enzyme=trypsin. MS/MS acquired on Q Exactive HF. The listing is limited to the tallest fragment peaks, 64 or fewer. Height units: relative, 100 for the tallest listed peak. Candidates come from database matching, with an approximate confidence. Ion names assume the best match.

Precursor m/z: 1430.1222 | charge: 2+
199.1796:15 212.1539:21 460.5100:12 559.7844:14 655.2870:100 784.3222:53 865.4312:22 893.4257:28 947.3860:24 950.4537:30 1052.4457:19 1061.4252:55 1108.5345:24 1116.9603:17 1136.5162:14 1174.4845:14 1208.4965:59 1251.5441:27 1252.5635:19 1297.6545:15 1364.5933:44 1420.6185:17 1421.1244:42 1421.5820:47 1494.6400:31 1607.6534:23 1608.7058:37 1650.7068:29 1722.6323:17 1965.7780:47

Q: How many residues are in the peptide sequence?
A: Residues: 25.

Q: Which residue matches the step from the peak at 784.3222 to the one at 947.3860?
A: Delta = 163.0638; match: tyrosine (Y) (residue mass 163.0633).

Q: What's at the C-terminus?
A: That is lysine (K).

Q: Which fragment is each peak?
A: y6 = 655.2870 | y7 = 784.3222 | y8 = 947.3860 | y9 = 1061.4252 | y10 = 1208.4965 | y12 = 1364.5933 | y18++ = 1052.4457 | y19++ = 1116.9603 | y20++ = 1174.4845 | b8 = 893.4257 | b9 = 950.4537 | b10 = 1136.5162 | b11 = 1251.5441 | a2 = 199.1796 | a8 = 865.4312 | a10 = 1108.5345 | precursor-H2O++ = 1421.1244 | precursor-NH3++ = 1421.5820

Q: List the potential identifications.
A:
1. LLIGDDEHGWDDEGVFNYEGGC(+57.02)YAK (90%)

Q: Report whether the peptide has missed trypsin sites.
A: Missed sites: 0.

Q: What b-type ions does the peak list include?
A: b8, b9, b10 and b11.